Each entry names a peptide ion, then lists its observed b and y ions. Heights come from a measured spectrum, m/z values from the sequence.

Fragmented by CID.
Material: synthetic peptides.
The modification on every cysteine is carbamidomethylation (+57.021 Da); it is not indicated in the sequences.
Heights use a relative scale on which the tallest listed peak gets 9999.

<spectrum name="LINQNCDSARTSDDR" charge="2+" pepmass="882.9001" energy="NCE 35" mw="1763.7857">
<mz>290.146 341.218 405.173 410.699 454.215 469.277 492.205 511.729 583.320 586.777 593.253 637.301 648.765 680.817 712.795 743.350 749.354 795.844 826.358 858.377 907.423 945.409 1016.447 1172.548 1182.480 1273.595 1360.627 1475.654 1590.681</mz>
<I>4035 105 87 72 433 217 268 145 229 85 919 224 109 513 356 403 699 1088 464 1670 2556 332 215 1137 97 242 687 9999 2187</I>
<label>"y2" "b3" "y3" "y7(2+)" "y8(2+)" "b4" "y4" "y9(2+)" "b5" "b10(2+)" "y5" "b11(2+)" "y11(2+)" "b12(2+)" "y12(2+)" "b6" "y6" "b14(2+)" "y14(2+)" "b7" "y8" "b8" "b9" "b10" "y10" "b11" "b12" "b13" "b14"</label>
</spectrum>

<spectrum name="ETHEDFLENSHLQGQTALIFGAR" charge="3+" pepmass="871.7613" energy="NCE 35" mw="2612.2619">
<mz>246.156 249.103 282.169 303.178 306.617 368.156 374.229 380.151 450.246 488.782 497.199 501.214 517.293 558.236 563.330 581.322 601.752 612.226 670.281 676.414 726.823 747.451 749.910 759.294 790.852 806.931 819.363 848.499 933.916 969.435 976.557 1033.579 1115.464 1156.053 1161.637 1184.564 1192.093 1202.496 1220.082 1242.617 1274.722 1339.555 1411.781 1452.639 1498.812 1580.698 1612.855 1637.719 1765.778 1854.982</mz>
<I>22 57 52 860 407 721 217 169 3877 217 1037 198 173 173 3613 815 92 1777 1290 4731 2178 3803 1632 1938 1571 7553 1516 6474 773 1865 2014 9999 2186 580 8295 1501 471 749 351 121 3369 493 251 215 155 55 49 23 20 8</I>
<label>"y2" "b4(2+)" "y5(2+)" "y3" "b5(2+)" "b3" "y7(2+)" "b6(2+)" "y4" "y9(2+)" "b4" "b8(2+)" "y10(2+)" "b9(2+)" "y5" "y11(2+)" "b10(2+)" "b5" "b11(2+)" "y6" "b12(2+)" "y7" "y14(2+)" "b6" "b13(2+)" "y15(2+)" "b14(2+)" "y8" "b16(2+)" "b17(2+)" "y9" "y10" "b9" "b20(2+)" "y11" "b21(2+)" "y21(2+)" "b10" "b22(2+)" "y22(2+)" "y12" "b11" "y13" "b12" "y14" "b13" "y15" "b14" "b15" "y17"</label>
</spectrum>

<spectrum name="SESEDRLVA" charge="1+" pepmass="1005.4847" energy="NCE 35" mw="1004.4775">
<mz>304.114 433.157 458.309 548.183 573.336 702.378 704.285 789.410 817.369 916.437 918.453</mz>
<I>59 95 6039 268 3838 152 3191 9999 1374 3635 225</I>
<label>"b3" "b4" "y4" "b5" "y5" "y6" "b6" "y7" "b7" "b8" "y8"</label>
</spectrum>

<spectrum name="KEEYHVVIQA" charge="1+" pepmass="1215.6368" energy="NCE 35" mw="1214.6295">
<mz>387.187 430.266 529.334 550.251 666.393 687.310 786.378 829.457 885.446 958.499 998.531 1087.542 1126.589</mz>
<I>34 289 321 79 400 1060 4873 401 5898 255 9999 313 7016</I>
<label>"b3" "y4" "y5" "b4" "y6" "b5" "b6" "y7" "b7" "y8" "b8" "y9" "b9"</label>
</spectrum>

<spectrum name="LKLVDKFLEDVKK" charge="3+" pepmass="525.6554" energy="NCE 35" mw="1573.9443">
<mz>147.113 178.139 242.186 245.155 275.208 285.186 349.234 355.270 366.219 374.276 422.768 454.339 479.310 489.303 503.800 543.832 561.314 569.366 601.345 610.848 618.346 650.879 667.390 697.461 714.927 731.430 731.437 844.529 878.498 957.613 1006.593 1086.656 1121.620 1201.683 1220.688 1300.751</mz>
<I>3 6 1072 137 208 80 64 516 177 705 251 571 932 900 1775 239 1004 588 1859 2448 1011 699 9999 391 1013 1771 1771 102 454 37 105 59 90 62 7 177</I>
<label>"y1" "b3(2+)" "b2" "y4(2+)" "y2" "b5(2+)" "b6(2+)" "b3" "y6(2+)" "y3" "b7(2+)" "b4" "b8(2+)" "y4" "y8(2+)" "b9(2+)" "y9(2+)" "b5" "b10(2+)" "y10(2+)" "y5" "b11(2+)" "y11(2+)" "b6" "b12(2+)" "y6" "y12(2+)" "b7" "y7" "b8" "y8" "b9" "y9" "b10" "y10" "b11"</label>
</spectrum>

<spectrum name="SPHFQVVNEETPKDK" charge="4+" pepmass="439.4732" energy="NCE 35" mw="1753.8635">
<mz>147.113 161.579 185.092 235.113 244.147 262.140 282.812 294.671 299.143 320.826 322.151 348.677 353.849 359.193 386.872 390.235 398.211 423.714 455.233 469.219 478.581 480.735 487.287 498.584 519.754 524.267 530.269 556.618 579.804 584.275 588.335 597.278 643.833 683.325 696.346 717.367 717.378 795.415 834.423 846.420 909.458 960.463 1038.500 1059.532</mz>
<I>124 6 245 147 686 76 14 161 539 138 129 1350 958 298 213 119 965 661 105 152 172 9999 516 8 294 295 5219 870 994 180 285 920 5 12 2120 458 458 139 8 84 10 20 4 1</I>
<label>"y1" "b3(2+)" "b2" "b4(2+)" "y4(2+)" "y2" "y7(3+)" "y5(2+)" "b5(2+)" "y8(3+)" "b3" "b6(2+)" "y9(3+)" "y6(2+)" "y10(3+)" "y3" "b7(2+)" "y7(2+)" "b8(2+)" "b4" "y12(3+)" "y8(2+)" "y4" "b13(3+)" "b9(2+)" "y13(3+)" "y9(2+)" "y14(3+)" "y10(2+)" "b10(2+)" "y5" "b5" "y11(2+)" "b12(2+)" "b6" "y12(2+)" "y6" "b7" "y14(2+)" "y7" "b8" "y8" "b9" "y9"</label>
</spectrum>

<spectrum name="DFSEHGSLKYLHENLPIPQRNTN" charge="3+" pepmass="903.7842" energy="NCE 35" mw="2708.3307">
<mz>263.103 316.659 337.132 348.151 350.135 365.186 437.190 470.254 479.177 501.238 504.252 616.236 632.311 639.312 648.339 673.258 716.868 729.364 760.290 772.362 829.384 842.448 854.942 873.374 885.926 918.989 934.452 939.501 975.531 990.994 1001.469 1019.047 1039.521 1047.558 1052.585 1103.550 1116.088 1164.532 1166.628 1180.609 1181.601 1224.125 1238.622 1277.616 1289.146 1295.670 1297.659 1414.675 1432.729 1543.718 1545.813 1708.877 1770.845</mz>
<I>53 30 40 64 72 174 38 262 108 136 247 845 231 204 128 453 685 5146 306 2898 2337 516 1351 1062 9999 272 914 8769 523 6152 238 375 1531 1667 885 624 1324 205 1407 309 338 136 205 694 130 641 165 222 296 53 60 35 133</I>
<label>"b2" "y5(2+)" "b6(2+)" "y3" "b3" "y6(2+)" "b8(2+)" "y8(2+)" "b4" "b9(2+)" "y4" "b5" "y5" "b11(2+)" "y11(2+)" "b6" "y12(2+)" "y6" "b7" "b13(2+)" "b14(2+)" "y7" "y14(2+)" "b8" "b15(2+)" "y15(2+)" "b16(2+)" "y8" "y16(2+)" "b17(2+)" "b9" "y17(2+)" "b18(2+)" "y18(2+)" "y9" "b19(2+)" "y19(2+)" "b10" "y10" "y20(2+)" "b20(2+)" "y21(2+)" "b21(2+)" "b11" "b22(2+)" "y11" "y22(2+)" "b12" "y12" "b13" "y13" "y14" "b15"</label>
</spectrum>